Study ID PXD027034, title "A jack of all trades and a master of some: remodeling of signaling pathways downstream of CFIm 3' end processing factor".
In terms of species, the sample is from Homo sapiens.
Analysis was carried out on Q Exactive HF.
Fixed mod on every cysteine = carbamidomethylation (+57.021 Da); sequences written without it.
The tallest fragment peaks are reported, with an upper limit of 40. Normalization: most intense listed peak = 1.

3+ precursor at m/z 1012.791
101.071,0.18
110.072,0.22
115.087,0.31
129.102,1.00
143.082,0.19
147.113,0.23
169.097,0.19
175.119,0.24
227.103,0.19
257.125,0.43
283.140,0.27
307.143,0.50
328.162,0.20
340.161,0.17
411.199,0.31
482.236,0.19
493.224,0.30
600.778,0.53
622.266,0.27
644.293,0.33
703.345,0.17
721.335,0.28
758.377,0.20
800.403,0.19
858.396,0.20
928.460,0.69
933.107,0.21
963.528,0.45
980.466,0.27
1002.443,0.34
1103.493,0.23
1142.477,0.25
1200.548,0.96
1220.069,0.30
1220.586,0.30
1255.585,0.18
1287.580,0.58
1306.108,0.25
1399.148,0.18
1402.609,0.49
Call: AAGGATAGSRQPS(ph)VETLDSPTGSHVEWCK
Confidence in the match: 60%
Other candidates: AAGGATAGSRQPSVET(ph)LDSPTGSHVEWCK 20%; AAGGATAGS(ph)RQPSVETLDSPTGSHVEWCK 15%
The peaks do not settle the modification site.
Taxon: Homo sapiens | Neutral mass: 3035.351 Da
Ions assigned (best match): 101.071 [Q immonium], 110.072 [H immonium], 115.087 [a2+], 129.102 [y1-H2O+], 143.082 [b2+], 147.113 [y1+], 257.125 [b4+], 307.143 [y2+], 328.162 [b5+], 411.199 [b6-H2O+], 482.236 [b7-H2O+], 493.224 [y3+], 600.778 [y10++], 622.266 [y4+], 721.335 [y5+], 800.403 [b10+], 858.396 [y6+], 928.460 [b11+], 1002.443 [y8+], 1103.493 [y9+], 1200.548 [y10+], 1220.069 [y22-H3PO4++], 1220.586 [y22-H3PO4++ isotope], 1255.585 [y23-H3PO4++], 1287.580 [y11+], 1306.108 [y24-H3PO4++], 1402.609 [y12+]